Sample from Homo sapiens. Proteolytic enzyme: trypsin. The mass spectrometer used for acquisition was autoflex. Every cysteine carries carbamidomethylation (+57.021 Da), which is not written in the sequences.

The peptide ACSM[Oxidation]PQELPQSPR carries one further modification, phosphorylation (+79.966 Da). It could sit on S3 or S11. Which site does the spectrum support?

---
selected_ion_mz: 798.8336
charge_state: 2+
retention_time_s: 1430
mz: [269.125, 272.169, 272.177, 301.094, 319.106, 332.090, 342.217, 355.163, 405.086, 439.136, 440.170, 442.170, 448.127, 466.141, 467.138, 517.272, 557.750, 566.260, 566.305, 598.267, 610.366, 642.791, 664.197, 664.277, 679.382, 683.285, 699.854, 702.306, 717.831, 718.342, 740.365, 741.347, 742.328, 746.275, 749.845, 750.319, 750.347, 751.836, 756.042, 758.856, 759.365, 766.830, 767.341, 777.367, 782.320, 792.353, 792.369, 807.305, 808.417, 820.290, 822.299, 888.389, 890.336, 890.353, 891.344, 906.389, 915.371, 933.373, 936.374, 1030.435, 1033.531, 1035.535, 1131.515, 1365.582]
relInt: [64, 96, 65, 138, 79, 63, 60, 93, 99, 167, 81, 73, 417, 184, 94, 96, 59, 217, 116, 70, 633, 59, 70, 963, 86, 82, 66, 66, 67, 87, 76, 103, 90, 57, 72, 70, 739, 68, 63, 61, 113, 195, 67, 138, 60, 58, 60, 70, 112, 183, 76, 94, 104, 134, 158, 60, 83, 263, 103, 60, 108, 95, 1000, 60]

Site assignment: S11 (ACSM[Oxidation]PQELPQS[Phospho]PR). For y5 at 664.277, b8 at 933.373 and y9 at 1131.515, S11 gives a match and placement on S3 gives none.

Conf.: 99%
Peak annotations:
  272.169 y2
  664.277 y5
  777.367 y6
  1131.515 y9
  566.260 y9(2+)
  1365.582 y11
  683.285 y11(2+)
  319.106 b3
  466.141 b4
  820.290 b7
  933.373 b8
  1030.435 b9
  566.305 y5-98
  679.382 y6-98
  808.417 y7-98
  888.389 y7-18
  1033.531 y9-98
  517.272 y9-98(2+)
  557.750 y9-17(2+)
  301.094 b3-18
  448.127 b4-18
  915.371 b8-18
  749.845 prec-98(2+)
  766.830 prec-64(2+)